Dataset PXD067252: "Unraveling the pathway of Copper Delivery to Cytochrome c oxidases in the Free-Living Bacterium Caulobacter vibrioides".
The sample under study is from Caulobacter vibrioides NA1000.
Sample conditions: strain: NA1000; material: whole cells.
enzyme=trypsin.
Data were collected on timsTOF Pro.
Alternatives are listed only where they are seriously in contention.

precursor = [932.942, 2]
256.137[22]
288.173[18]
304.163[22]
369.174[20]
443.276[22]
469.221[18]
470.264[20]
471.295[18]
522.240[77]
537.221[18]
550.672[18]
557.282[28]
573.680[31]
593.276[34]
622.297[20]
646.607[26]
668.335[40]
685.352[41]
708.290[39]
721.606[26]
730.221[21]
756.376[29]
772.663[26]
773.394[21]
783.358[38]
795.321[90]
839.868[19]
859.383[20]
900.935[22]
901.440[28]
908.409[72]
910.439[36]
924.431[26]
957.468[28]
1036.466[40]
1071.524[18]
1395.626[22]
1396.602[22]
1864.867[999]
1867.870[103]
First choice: LGEGLSQSGQLSDAAM(ox)ER
Match probability: 99%
Close rivals: n/a
Elemental formula: C74H125N23O31S | Intensity explained: 71% | Backbone bonds with an ion: 10 of 17 | Species: Caulobacter vibrioides | Measured neutral mass: 1863.869 Da | Residues whose order the peaks leave open: L1-E3, G4-L5, S6-Q7, S8-G9, A15-M16, E17-R18
Interpreted peaks: y2 = 304.163 | b5 = 470.264 | y4 = 522.240 | y5 = 593.276 | b7-17 = 668.335 | b7 = 685.352 | y6 = 708.290 | y15^2 = 783.358 | y7 = 795.321 | y8 = 908.409 | precursor-17^2 = 924.431 | b10 = 957.468 | y9 = 1036.466 | y13 = 1395.626 | precursor = 1864.867